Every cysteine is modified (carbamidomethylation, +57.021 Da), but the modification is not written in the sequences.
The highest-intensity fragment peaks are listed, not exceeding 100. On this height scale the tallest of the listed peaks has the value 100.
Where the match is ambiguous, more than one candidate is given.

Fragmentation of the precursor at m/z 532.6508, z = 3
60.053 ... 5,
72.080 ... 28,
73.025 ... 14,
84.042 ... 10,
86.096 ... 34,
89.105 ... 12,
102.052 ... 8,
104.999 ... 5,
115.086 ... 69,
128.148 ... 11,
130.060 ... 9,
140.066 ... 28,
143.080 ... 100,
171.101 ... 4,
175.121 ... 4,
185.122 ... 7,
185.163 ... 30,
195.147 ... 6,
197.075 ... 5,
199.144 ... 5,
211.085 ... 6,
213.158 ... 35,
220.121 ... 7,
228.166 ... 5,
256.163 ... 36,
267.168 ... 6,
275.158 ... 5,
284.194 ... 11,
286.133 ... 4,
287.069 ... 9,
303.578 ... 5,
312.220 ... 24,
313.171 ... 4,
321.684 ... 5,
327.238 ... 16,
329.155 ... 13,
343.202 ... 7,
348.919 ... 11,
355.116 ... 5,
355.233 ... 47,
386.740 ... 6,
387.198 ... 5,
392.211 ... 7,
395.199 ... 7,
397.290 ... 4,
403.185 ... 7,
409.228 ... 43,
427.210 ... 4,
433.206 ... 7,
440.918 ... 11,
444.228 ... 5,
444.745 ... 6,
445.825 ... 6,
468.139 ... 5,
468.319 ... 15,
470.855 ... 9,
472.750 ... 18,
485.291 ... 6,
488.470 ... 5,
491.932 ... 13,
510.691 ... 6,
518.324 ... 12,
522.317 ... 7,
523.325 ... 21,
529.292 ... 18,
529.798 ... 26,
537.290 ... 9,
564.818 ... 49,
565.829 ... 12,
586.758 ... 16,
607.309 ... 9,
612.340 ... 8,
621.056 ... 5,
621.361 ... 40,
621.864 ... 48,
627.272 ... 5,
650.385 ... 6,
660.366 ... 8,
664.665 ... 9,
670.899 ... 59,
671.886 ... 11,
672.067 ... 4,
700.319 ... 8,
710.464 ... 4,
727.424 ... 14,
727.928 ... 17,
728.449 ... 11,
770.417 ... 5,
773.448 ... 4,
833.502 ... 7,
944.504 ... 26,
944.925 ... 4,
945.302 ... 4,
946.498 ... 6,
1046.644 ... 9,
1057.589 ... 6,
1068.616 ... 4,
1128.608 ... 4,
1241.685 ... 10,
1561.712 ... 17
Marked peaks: 175.121: y1; 409.228: y3; 522.317: y4; 386.740: y6^2; 944.504: y8; 472.750: y8^2; 1057.589: y9; 529.292: y9^2; 1128.608: y10; 564.818: y10^2; 621.361: y11^2; 670.899: y12^2; 727.424: y13^2; 485.291: y13^3; 143.080: b1; 256.163: b2; 355.233: b3; 468.319: b4; 392.211: y3-17; 115.086: a1; 228.166: a2; 327.238: a3; 185.163: int LV-28; 213.158: int LV; 284.194: int VLA; 72.080: imm. V; 86.096: imm. L/I; 621.864: y11^2 iso1; 727.928: y13^2 iso1
Best candidate: (+43.01)-VLVLALGDLHIPHR
Reliability: 90%
Modifications: carbamylation on the N-terminus; Calculated monoisotopic mass: 1594.9307 Da; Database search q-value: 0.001; Order not shown by the fragments: G7-D8, L9-H10, P12-H13

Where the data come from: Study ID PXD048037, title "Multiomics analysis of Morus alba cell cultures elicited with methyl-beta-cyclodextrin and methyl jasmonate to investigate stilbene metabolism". The sample was sourced from Morus alba. The sample was digested using trypsin. MS instrument: 6550 iFunnel Q-TOF LC/MS | fragmentation: CID.